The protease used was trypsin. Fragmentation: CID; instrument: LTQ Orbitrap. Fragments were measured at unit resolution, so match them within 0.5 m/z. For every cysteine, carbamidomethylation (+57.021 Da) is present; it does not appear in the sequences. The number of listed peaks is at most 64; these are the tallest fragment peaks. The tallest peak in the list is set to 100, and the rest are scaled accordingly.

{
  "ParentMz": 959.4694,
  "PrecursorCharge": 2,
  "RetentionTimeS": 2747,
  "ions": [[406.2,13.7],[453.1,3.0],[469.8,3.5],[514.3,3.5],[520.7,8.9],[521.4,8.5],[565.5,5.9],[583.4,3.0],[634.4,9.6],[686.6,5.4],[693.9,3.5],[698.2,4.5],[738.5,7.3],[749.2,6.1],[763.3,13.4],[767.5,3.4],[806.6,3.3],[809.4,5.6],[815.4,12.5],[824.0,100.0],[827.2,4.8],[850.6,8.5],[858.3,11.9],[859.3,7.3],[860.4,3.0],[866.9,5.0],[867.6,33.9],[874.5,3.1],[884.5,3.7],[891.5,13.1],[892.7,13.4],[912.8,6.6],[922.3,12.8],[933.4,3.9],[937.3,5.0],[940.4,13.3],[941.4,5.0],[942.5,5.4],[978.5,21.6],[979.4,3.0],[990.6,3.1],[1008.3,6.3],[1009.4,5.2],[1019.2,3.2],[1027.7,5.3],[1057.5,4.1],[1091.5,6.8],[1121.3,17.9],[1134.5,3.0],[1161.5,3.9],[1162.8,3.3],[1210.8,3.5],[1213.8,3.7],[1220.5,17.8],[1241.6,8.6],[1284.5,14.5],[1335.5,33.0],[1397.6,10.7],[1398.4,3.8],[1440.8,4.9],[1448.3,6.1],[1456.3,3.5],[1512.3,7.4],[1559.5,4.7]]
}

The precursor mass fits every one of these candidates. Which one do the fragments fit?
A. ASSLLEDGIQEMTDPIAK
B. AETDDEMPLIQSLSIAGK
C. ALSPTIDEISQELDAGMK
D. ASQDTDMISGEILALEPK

Pick C, ALSPTIDEISQELDAGMK.

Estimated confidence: 90%
Annotated peaks: y4 at 406.2, y5 at 521.4, b6 at 583.4, y6 at 634.4, b7 at 698.2, y7 at 763.3, b8-H2O at 809.4, y15++ at 824.0, b8 at 827.2, y16++ at 867.6, y8-NH3 at 874.5, y8 at 891.5, b9-H2O at 922.3, b9 at 940.4, b9 13C at 941.4, y9 at 978.5, y9 13C at 979.4, b10 at 1027.7, y10 at 1091.5, y11 at 1220.5, b12 at 1284.5, y12 at 1335.5, b13 at 1397.6, b13 13C at 1398.4